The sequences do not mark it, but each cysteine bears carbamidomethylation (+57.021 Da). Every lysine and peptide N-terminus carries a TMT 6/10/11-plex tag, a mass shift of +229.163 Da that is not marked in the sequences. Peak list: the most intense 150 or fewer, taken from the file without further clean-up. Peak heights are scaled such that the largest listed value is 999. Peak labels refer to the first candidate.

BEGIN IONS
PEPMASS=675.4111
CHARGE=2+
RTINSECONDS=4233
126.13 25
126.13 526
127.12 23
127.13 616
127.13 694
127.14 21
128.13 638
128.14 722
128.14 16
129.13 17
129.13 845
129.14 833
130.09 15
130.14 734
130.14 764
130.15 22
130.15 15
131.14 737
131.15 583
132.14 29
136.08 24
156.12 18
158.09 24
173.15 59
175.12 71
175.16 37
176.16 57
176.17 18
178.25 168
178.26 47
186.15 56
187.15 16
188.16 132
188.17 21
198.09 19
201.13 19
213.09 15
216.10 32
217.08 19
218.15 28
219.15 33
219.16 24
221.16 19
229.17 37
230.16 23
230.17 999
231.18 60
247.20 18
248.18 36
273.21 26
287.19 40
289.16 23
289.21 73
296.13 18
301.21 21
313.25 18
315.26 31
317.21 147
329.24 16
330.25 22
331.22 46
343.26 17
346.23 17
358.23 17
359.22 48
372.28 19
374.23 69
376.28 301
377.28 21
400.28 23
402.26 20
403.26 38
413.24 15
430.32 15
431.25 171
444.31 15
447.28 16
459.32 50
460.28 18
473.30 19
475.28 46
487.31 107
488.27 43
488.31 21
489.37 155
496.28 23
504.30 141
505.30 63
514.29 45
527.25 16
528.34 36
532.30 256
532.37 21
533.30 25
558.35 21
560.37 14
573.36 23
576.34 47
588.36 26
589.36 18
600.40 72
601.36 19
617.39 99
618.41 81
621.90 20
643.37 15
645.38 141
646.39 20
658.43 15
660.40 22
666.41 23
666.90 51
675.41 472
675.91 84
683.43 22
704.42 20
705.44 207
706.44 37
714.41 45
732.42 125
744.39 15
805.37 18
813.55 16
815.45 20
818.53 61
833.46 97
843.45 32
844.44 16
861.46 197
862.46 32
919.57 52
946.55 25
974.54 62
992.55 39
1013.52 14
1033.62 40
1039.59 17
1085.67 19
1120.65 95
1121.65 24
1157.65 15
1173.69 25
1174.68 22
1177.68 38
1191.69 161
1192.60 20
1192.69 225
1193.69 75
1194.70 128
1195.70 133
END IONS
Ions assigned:
mz,ion
376.28,y1
489.37,y2
618.41,y3
705.44,y4
818.53,y5
919.57,y6
1033.62,y7
317.21,b1
431.25,b2
532.30,b3
645.38,b4
732.42,b5
861.46,b6
974.54,b7
600.40,y3-18
413.24,b2-18
514.29,b3-18
714.41,b5-18
843.45,b6-18
844.44,b6-17
289.21,a1
403.26,a2
504.30,a3
617.39,a4
704.42,a5
833.46,a6
946.55,a7
666.41,precursor-18(2+)
666.90,precursor-17(2+)
675.41,precursor(2+)
230.17,intact tag
126.13,reporter ion
126.13,reporter ion
127.12,reporter ion
127.13,reporter ion
127.13,reporter ion
127.14,reporter ion
128.13,reporter ion
128.14,reporter ion
128.14,reporter ion
129.13,reporter ion
129.13,reporter ion
129.14,reporter ion
130.14,reporter ion
130.14,reporter ion
130.15,reporter ion
130.15,reporter ion
131.14,reporter ion
131.15,reporter ion
132.14,reporter ion 13C
231.18,intact tag 13C
377.28,y1 13C
505.30,a3 13C
533.30,b3 13C
646.39,b4 13C
675.91,precursor(2+) 13C
706.44,y4 13C
862.46,b6 13C
Matches:
1. SNTISELK (0.99)
Modifications: only the fixed ones
Matched intensity: 79%
Backbone bonds with an ion: 7 of 7
Source protein: FAD linked oxidase domain protein (Dhaf_4383, B8FVI6)
Residues: 2-9
Taxon: Desulfitobacterium hafniense
Neutral mass: 1348.808 Da

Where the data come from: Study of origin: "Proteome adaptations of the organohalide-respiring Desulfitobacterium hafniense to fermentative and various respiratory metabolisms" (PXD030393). Species of origin: Desulfitobacterium hafniense DCB-2. Sample conditions: strain: DCB-2; material: cells; extract: OFF-Gel peptide fraction; fraction: 07. Proteins were subjected to digestion with trypsin. Which instrument and fragmentation? Orbitrap Fusion Lumos and HCD.